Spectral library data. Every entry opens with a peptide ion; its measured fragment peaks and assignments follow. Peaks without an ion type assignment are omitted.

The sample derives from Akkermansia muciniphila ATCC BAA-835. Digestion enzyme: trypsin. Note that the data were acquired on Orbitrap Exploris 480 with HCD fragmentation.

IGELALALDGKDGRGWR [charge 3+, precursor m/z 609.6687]
1. 102.05 : 0.10 = E immonium
2. 143.12 : 0.23 = a2
3. 157.13 : 0.06 = internal LA-28
4. 171.11 : 0.33 = b2
5. 175.12 : 0.11 = y1
6. 185.13 : 0.08 = internal LA
7. 187.07 : 0.05 = internal GE
8. 215.14 : 0.05 = internal EL-28
9. 243.13 : 0.04 = internal EL
10. 272.16 : 0.05 = a3
11. 286.14 : 0.19 = internal LDG
12. 300.16 : 0.53 = b3
13. 316.17 : 0.16 = y5^2+
14. 385.25 : 0.05 = a4
15. 413.24 : 0.07 = b4
16. 456.28 : 0.05 = a5
17. 466.25 : 0.56 = y8^2+
18. 484.28 : 0.12 = b5
19. 523.76 : 0.10 = y9^2+
20. 580.30 : 0.25 = y10^2+
21. 607.31 : 0.07 = y11-17^2+
22. 615.82 : 0.65 = y11^2+
23. 631.34 : 0.16 = y5
24. 663.36 : 0.05 = y12-18^2+
25. 663.85 : 0.05 = y12-17^2+
26. 672.36 : 0.78 = y12^2+
27. 698.87 : 0.06 = y13-18^2+
28. 699.37 : 0.09 = y13-17^2+
29. 707.88 : 0.95 = y13^2+
30. 755.42 : 0.03 = y14-18^2+
31. 755.92 : 0.05 = y14-17^2+
32. 764.42 : 0.48 = y14^2+
33. 828.94 : 0.23 = y15^2+
34. 848.45 : 0.08 = y16-18^2+
35. 848.95 : 0.10 = y16-17^2+
36. 857.46 : 1.00 = y16^2+
37. 931.49 : 0.07 = y8
Match probability: 99%